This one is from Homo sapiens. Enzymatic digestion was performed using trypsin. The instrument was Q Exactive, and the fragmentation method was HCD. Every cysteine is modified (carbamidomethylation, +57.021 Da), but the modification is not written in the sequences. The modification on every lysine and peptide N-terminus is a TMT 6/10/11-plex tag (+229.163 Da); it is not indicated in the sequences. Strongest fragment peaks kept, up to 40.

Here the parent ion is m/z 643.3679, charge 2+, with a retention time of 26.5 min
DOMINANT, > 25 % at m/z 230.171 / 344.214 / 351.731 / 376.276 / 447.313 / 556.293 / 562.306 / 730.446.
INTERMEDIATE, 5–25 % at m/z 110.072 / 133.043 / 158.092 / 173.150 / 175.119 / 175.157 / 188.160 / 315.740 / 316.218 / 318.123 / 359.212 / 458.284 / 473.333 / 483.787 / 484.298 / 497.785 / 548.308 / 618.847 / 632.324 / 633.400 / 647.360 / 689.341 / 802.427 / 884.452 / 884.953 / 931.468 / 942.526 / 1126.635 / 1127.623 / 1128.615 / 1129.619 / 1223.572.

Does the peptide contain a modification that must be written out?
No modification to report.

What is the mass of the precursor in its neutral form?
The value is 1284.721 Da, the product of (m/z − 1.00728) and 2.

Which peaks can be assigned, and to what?
376.276: y(1) +K
447.313: y(2) +A
633.400: y(3) +W
730.446: y(4) +P
942.526: y(6) +PD
344.214: b(1) +N
556.293: b(3) +PD
316.218: a(1)
230.171: intact tag

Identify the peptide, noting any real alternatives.
NPDPWAK
Probability: 99%